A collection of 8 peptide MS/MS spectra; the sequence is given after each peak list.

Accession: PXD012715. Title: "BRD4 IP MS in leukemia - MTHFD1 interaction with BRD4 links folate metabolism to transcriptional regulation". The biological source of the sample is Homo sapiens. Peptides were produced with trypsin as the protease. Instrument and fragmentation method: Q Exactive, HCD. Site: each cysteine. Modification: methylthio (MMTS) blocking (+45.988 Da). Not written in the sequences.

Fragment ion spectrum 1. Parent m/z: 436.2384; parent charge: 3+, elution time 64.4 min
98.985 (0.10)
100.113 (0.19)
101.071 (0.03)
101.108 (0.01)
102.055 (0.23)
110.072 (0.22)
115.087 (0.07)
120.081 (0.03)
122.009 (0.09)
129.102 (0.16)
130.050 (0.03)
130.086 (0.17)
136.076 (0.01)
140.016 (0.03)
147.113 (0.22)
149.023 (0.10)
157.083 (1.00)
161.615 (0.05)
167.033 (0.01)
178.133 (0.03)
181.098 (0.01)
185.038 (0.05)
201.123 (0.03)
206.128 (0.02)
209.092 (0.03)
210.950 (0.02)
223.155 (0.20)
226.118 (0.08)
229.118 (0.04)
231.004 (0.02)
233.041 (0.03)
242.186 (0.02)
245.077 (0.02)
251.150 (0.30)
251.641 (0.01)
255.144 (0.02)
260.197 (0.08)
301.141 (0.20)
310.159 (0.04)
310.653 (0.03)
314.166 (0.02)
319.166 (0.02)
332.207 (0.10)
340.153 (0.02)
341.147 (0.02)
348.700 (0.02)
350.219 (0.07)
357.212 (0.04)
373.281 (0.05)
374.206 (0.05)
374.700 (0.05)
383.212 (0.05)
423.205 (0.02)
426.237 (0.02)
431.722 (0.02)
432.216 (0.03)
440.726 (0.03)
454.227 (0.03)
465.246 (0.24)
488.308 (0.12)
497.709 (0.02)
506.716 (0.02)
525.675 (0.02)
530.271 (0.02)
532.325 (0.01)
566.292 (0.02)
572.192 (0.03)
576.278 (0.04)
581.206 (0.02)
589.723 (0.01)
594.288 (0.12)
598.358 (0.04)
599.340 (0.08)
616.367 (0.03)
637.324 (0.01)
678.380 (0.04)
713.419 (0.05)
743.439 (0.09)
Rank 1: HLVDEPQN(deam)LIK, firm
Calculated mass: 1305.6929 Da
Precursor error: +0.4 ppm
Protein's organism: Bos taurus
Precursor neutral mass: 1305.693 Da
Order taken from the database: H1-L2
Peak identities: 101.071 is Imm-Q, 101.108 is Imm-K, 102.055 is Imm-E, 110.072 is Imm-H, 129.102 is y1-18, 130.086 is y1-17, 147.113 is y1, 223.155 is a2, 242.186 is y2-18, 251.150 is b2, 260.197 is y2, 332.207 is b3-18, 341.147 is internal PQN(deam), 348.700 is y6-17^2, 350.219 is b3, 357.212 is y6^2, 373.281 is y3, 454.227 is internal PQN(deam)L, 465.246 is b4, 488.308 is y4, 566.292 is a5, 576.278 is b5-18, 594.288 is b5, 599.340 is y5-17, 616.367 is y5, 713.419 is y6

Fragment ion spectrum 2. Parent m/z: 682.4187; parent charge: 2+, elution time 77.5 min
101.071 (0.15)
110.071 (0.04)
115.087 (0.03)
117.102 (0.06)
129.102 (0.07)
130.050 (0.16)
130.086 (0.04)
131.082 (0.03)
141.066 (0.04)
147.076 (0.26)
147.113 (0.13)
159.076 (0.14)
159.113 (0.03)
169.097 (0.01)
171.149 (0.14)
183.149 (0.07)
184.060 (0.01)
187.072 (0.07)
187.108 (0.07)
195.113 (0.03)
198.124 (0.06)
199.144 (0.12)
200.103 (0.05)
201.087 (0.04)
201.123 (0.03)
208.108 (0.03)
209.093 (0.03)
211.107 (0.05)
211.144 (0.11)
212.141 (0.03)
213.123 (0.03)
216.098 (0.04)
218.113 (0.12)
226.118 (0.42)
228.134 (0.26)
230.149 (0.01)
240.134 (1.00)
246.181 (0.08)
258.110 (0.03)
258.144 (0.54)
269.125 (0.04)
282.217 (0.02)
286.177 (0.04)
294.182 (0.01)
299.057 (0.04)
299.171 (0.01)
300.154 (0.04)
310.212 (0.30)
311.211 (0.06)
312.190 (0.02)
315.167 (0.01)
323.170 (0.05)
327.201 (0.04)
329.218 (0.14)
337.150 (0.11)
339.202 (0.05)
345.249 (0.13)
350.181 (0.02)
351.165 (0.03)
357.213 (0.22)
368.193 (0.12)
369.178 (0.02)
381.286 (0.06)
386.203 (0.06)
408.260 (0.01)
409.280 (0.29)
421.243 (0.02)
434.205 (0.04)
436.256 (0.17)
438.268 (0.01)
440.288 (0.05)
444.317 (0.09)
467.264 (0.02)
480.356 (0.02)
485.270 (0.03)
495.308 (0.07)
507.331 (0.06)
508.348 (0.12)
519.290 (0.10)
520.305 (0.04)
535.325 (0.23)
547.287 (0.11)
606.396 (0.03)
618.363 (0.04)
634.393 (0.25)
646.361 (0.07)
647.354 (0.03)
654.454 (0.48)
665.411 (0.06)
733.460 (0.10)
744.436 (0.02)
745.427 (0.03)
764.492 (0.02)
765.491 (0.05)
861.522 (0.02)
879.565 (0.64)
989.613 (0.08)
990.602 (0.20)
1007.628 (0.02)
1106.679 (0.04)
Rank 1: ASVVQPQPLVVVK, firm
Calculated mass: 1362.8235 Da
Precursor error: -0.5 ppm
Protein's organism: Homo sapiens
Precursor neutral mass: 1362.823 Da
Order taken from the database: A1-S2, P6-Q7, P8-L9
Peak identities: 101.071 is Imm-Q, 129.102 is y1-18, 130.086 is y1-17, 131.082 is a2, 141.066 is b2-18, 147.113 is y1, 159.076 is b2, 159.113 is internal SV-28, 169.097 is internal SV-18, 171.149 is internal VV-28, 183.149 is internal PL-28, 187.108 is internal SV, 198.124 is internal QP-28, 199.144 is internal VV, 211.144 is internal PL, 226.118 is internal QP, 228.134 is internal VQ, 230.149 is a3, 240.134 is b3-18, 246.181 is y2, 258.144 is b3, 286.177 is internal SVV, 310.212 is internal PLV, 323.170 is internal PQP, 327.201 is internal VVQ, 329.218 is a4, 339.202 is b4-18, 345.249 is y3, 357.213 is b4, 409.280 is internal PLVV, 436.256 is internal PQPL, 438.268 is internal QPLV, 440.288 is y8^2, 444.317 is y4, 467.264 is b5-18, 485.270 is b5, 508.348 is internal PLVVV, 535.325 is internal PQPLV, 634.393 is internal PQPLVV, 654.454 is y6, 765.491 is y7-17, 879.565 is y8, 990.602 is y9-17, 1007.628 is y9

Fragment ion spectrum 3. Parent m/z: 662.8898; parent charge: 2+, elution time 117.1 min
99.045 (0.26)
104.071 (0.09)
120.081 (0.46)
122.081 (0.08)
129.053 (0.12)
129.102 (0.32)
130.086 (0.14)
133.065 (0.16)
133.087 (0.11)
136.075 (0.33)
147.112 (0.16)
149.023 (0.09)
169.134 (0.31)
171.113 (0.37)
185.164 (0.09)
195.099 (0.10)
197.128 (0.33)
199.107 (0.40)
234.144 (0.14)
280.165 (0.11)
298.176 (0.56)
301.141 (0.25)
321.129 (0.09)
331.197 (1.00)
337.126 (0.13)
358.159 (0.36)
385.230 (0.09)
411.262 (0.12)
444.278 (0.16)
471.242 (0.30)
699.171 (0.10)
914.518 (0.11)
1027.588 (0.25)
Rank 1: TPVIIDEILPSK, firm
Calculated mass: 1323.7650 Da
Precursor error: +0.1 ppm
Protein's organism: Homo sapiens
Precursor neutral mass: 1323.765 Da
Order taken from the database: T1-P2, I5-I8
Peak identities: 129.102 is y1-18, 130.086 is y1-17, 147.112 is y1, 169.134 is internal PV-28, 171.113 is a2, 197.128 is internal PV, 199.107 is b2, 234.144 is y2, 280.165 is b3-18, 298.176 is b3, 331.197 is y3, 358.159 is internal IDE, 411.262 is b4, 444.278 is y4, 471.242 is internal IIDE, 914.518 is y8

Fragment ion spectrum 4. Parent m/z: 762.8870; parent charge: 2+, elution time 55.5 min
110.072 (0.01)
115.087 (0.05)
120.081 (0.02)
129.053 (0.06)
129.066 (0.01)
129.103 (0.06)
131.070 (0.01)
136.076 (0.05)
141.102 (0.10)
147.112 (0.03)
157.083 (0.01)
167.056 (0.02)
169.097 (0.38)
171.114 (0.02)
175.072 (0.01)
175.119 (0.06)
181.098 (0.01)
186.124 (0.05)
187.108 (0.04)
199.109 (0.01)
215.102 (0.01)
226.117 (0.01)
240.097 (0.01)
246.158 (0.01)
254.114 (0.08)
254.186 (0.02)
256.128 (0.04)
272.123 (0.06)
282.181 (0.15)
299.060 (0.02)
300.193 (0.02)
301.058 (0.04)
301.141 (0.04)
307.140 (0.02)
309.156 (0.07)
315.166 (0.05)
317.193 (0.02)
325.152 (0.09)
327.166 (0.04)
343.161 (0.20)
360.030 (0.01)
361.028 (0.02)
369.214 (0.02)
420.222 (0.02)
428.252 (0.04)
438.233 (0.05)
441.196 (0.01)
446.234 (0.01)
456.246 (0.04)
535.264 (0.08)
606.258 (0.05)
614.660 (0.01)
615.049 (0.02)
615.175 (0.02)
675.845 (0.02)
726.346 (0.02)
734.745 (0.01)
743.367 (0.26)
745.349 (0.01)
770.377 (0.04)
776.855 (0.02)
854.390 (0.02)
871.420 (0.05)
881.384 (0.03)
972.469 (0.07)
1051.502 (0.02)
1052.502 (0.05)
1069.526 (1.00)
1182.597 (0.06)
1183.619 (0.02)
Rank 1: SSPALPTQPAEEAAR, firm
Calculated mass: 1523.7580 Da
Precursor error: +1.0 ppm
Protein's organism: Homo sapiens
Precursor neutral mass: 1523.759 Da
Order taken from the database: P9-E11
Peak identities: 141.102 is internal PA-28, 169.097 is internal PA, 171.114 is internal PT-28, 175.072 is b2, 175.119 is y1, 181.098 is internal PT-18, 199.109 is internal PT, 226.117 is internal QP, 246.158 is y2, 254.114 is b3-18, 256.128 is internal SPA, 272.123 is b3, 282.181 is internal PAL, 309.156 is internal PTQ-18, 315.166 is a4, 317.193 is y3, 325.152 is b4-18, 327.166 is internal PTQ, 343.161 is b4, 369.214 is internal SPAL, 428.252 is a5, 438.233 is b5-18, 446.234 is y4, 456.246 is b5, 535.264 is y10^2, 675.845 is y13^2, 726.346 is y7-17, 743.367 is y7, 854.390 is y8-17, 871.420 is y8, 972.469 is y9, 1051.502 is y10-18, 1052.502 is y10-17, 1069.526 is y10, 1182.597 is y11

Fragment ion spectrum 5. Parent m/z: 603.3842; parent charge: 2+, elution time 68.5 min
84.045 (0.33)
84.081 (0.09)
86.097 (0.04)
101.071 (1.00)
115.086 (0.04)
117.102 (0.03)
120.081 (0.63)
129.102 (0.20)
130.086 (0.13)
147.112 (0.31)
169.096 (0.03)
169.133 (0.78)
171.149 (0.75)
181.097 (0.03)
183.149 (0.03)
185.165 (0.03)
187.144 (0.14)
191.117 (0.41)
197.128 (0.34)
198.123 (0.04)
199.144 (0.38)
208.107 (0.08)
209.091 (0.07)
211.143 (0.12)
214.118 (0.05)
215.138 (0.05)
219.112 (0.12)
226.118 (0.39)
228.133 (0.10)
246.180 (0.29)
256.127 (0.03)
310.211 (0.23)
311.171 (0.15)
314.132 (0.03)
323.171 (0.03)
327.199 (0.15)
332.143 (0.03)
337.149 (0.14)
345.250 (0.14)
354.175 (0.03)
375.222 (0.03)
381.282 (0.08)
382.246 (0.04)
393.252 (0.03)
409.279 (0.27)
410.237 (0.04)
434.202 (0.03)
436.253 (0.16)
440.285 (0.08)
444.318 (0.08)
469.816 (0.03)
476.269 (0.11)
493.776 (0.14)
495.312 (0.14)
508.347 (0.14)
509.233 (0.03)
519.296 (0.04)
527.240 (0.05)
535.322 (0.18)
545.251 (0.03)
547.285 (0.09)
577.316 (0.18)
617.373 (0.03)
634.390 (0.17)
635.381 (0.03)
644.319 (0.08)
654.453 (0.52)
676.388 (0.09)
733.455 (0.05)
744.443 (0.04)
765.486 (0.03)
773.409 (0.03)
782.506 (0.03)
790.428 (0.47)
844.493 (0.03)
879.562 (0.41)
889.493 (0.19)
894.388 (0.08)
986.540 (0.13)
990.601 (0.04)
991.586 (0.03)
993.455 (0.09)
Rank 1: VVQPQPLVVVK, firm
Calculated mass: 1204.7543 Da
Precursor error: -0.4 ppm
Protein's organism: Homo sapiens
Precursor neutral mass: 1204.754 Da
Order taken from the database: P6-L7
Peak identities: 84.045 is Imm-Q-17, 84.081 is Imm-K-17, 86.097 is Imm-L/I, 101.071 is Imm-Q, 129.102 is y1-18, 130.086 is y1-17, 147.112 is y1, 171.149 is a2, 199.144 is b2, 246.180 is y2, 310.211 is internal PLV, 323.171 is internal PQP, 327.199 is b3, 345.250 is y3, 354.175 is internal QPQ, 409.279 is internal PLVV, 436.253 is internal PQPL, 440.285 is y8^2, 444.318 is y4, 508.347 is internal PLVVV, 535.322 is internal PQPLV, 634.390 is internal PQPLVV, 654.453 is y6, 744.443 is b7-18, 765.486 is y7-17, 782.506 is y7, 844.493 is b8-17, 879.562 is y8, 990.601 is y9-17

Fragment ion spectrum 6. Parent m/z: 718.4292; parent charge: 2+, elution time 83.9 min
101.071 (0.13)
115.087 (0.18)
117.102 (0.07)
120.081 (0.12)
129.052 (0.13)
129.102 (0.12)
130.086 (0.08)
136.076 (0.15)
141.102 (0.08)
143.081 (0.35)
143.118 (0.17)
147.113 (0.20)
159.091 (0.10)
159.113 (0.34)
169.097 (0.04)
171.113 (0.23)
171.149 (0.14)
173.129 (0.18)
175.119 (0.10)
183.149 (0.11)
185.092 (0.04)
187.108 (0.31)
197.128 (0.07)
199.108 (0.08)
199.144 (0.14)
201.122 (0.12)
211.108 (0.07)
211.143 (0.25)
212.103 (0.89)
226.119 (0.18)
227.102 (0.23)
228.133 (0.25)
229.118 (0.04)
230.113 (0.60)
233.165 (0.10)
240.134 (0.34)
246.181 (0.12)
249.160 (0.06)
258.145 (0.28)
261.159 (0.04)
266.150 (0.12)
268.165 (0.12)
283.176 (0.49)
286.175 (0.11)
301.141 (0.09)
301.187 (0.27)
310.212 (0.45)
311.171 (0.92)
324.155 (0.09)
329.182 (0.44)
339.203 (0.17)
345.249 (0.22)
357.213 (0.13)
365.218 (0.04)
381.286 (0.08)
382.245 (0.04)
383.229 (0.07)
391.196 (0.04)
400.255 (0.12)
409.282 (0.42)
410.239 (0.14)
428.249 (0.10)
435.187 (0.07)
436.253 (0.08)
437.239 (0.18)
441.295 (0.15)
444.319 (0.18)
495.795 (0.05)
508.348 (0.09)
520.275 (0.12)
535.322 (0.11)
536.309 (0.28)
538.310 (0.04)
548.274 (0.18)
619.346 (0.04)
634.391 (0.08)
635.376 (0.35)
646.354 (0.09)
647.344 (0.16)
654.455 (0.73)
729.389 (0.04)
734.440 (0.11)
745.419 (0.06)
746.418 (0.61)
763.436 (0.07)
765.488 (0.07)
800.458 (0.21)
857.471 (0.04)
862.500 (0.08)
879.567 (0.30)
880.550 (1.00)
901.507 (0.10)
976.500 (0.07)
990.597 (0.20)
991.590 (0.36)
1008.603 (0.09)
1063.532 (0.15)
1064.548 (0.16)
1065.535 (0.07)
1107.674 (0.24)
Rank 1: AASVVQPQ(deam)PLVVVK, good
Calculated mass: 1434.8446 Da
Precursor error: -0.5 ppm
Protein's organism: Homo sapiens
Precursor neutral mass: 1434.844 Da
Order taken from the database: P7-Q8, P9-L10
Peak identities: 101.071 is Imm-Q, 115.087 is a2, 129.102 is y1-18, 130.086 is y1-17, 143.081 is b2, 147.113 is y1, 212.103 is b3-18, 230.113 is b3, 240.134 is internal ASV-18, 246.181 is y2, 258.145 is internal ASV, 268.165 is internal SVV-18, 286.175 is internal SVV, 301.187 is a4, 310.212 is internal PLV, 311.171 is b4-18, 324.155 is internal PQ(deam)P, 329.182 is b4, 345.249 is y3, 357.213 is internal ASVV, 400.255 is a5, 409.282 is internal PLVV, 410.239 is b5-18, 428.249 is b5, 437.239 is internal PQ(deam)PL, 444.319 is y4, 508.348 is internal PLVVV, 536.309 is internal PQ(deam)PLV, 635.376 is internal PQ(deam)PLVV, 654.455 is y6, 880.550 is y8, 991.590 is y9-17, 1008.603 is y9, 1107.674 is y10

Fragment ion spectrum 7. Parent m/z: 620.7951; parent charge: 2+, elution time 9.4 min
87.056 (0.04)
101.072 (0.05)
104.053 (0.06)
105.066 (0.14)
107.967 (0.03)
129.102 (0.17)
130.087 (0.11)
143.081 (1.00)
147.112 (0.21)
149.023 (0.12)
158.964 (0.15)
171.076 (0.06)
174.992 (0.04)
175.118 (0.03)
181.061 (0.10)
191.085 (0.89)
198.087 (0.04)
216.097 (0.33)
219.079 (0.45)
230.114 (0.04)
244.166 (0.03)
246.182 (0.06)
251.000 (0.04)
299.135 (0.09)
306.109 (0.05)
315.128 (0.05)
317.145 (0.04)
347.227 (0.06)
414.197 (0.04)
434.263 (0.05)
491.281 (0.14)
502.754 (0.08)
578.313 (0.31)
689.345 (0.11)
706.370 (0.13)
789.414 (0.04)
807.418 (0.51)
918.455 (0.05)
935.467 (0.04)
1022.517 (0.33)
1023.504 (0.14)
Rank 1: SMSQTQSGSTVK, firm
Calculated mass: 1239.5765 Da
Precursor error: -0.7 ppm
Protein's organism: Achromobacter lyticus
Precursor neutral mass: 1239.576 Da
Order taken from the database: S1-M2
Peak identities: 101.072 is Imm-Q, 104.053 is Imm-M, 129.102 is y1-18, 130.087 is y1-17, 147.112 is y1, 191.085 is a2, 198.087 is internal SQ-18, 216.097 is internal SQ, 219.079 is b2, 230.114 is internal QT, 246.182 is y2, 299.135 is internal SQT-18, 306.109 is b3, 317.145 is internal SQT, 347.227 is y3, 434.263 is y4, 491.281 is y5, 502.754 is y10-18^2, 578.313 is y6, 689.345 is y7-17, 706.370 is y7, 789.414 is y8-18, 807.418 is y8, 918.455 is y9-17, 935.467 is y9, 1022.517 is y10

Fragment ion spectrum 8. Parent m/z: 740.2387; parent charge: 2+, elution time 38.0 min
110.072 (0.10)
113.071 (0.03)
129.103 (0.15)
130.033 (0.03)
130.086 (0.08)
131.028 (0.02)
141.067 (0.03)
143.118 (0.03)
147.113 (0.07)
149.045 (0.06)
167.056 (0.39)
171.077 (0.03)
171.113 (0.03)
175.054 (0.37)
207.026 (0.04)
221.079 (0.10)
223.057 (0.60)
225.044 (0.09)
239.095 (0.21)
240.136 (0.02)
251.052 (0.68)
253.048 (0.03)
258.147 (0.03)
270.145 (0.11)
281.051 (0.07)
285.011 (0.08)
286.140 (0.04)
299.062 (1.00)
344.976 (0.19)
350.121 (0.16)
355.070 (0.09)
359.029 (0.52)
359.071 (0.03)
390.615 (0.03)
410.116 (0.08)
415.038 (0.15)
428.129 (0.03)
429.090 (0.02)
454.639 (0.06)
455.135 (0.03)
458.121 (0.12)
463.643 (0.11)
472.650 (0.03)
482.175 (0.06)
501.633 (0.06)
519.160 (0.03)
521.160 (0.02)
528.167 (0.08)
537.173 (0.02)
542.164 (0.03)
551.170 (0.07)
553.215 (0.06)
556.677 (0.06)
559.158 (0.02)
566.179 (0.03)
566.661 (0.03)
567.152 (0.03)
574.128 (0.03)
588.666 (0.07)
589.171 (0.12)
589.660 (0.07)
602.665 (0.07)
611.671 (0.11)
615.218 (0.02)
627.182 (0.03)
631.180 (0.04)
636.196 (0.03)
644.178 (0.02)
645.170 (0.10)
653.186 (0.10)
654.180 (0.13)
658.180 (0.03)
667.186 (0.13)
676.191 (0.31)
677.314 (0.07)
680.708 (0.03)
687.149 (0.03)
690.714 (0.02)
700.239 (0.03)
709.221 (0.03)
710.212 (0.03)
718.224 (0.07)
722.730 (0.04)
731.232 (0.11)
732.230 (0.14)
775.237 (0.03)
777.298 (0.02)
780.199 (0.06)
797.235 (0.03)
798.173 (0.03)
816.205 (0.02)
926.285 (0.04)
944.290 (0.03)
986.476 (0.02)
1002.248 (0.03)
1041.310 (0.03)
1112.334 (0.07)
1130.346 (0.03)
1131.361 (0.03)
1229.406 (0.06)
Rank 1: TCVADESHAGCEK + a calcium ion in place of two protons (+37.947 Da) (site open), good
Protein's organism: Bos taurus
Precursor neutral mass: 1478.463 Da
Peak identities: 110.072 is Imm-H, 129.103 is y1-18, 130.086 is y1-17, 147.113 is y1, 223.057 is a2, 251.052 is b2, 258.147 is y2-18, 286.140 is internal VAD, 350.121 is b3, 455.135 is b8-18^2, 463.643 is y8-18^2, 472.650 is y8^2, 482.175 is y4, 519.160 is b10-18^2, 521.160 is y9-18^2, 528.167 is b10^2, 553.215 is y5, 556.677 is y10-18^2, 602.665 is b11^2, 615.218 is y11^2, 658.180 is b12-18^2, 667.186 is b12^2, 680.708 is y12-18^2, 731.232 is precursor-18^2, 777.298 is y7, 926.285 is y8-18, 944.290 is y8, 1041.310 is y9-18